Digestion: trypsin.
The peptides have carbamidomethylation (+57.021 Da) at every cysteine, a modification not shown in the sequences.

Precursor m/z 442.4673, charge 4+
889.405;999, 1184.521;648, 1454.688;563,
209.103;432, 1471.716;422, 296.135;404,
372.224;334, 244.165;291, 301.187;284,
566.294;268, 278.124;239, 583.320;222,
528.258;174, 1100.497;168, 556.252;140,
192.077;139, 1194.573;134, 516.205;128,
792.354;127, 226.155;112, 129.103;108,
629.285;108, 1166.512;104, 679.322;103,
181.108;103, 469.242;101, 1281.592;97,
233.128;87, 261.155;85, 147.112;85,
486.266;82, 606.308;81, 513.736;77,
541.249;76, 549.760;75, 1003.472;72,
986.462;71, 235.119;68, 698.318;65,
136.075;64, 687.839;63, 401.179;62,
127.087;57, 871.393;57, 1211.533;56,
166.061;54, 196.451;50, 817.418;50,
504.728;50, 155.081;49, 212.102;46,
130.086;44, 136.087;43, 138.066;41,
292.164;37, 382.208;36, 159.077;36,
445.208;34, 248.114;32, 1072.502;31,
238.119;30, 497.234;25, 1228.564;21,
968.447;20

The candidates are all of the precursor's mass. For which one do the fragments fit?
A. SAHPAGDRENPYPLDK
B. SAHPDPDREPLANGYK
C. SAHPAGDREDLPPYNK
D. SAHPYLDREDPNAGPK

The answer is D. Matched fragment ions of the b and y series: 6 for A, 5 for B, 7 for C and 17 for D.

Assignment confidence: very strong
Annotated peaks:
127.087	internal-GP-CO
129.103	y1-H2O
130.086	y1-NH3
136.075	imm Y
147.112	y1
155.081	internal-GP
159.077	b2
181.108	internal-AH-CO
209.103	internal-AH
212.102	internal-PN
226.155	y2-H2O
235.119	internal-HP
244.165	y2
278.124	b3-H2O
292.164	y6++
296.135	b3
301.187	y3
372.224	y4
401.179	internal-DRE
469.242	y5-NH3
486.266	y5
516.205	internal-DRED
528.258	a5
541.249	y10-NH3++
549.760	y10++
556.252	b5
566.294	y6-NH3
583.320	y6
606.308	y11++
679.322	y12-NH3++
687.839	y12++
698.318	b12++
1166.512	b10-H2O
1184.521	b10
1194.573	y11-NH3
1281.592	b11
1454.688	y13-NH3
1471.716	y13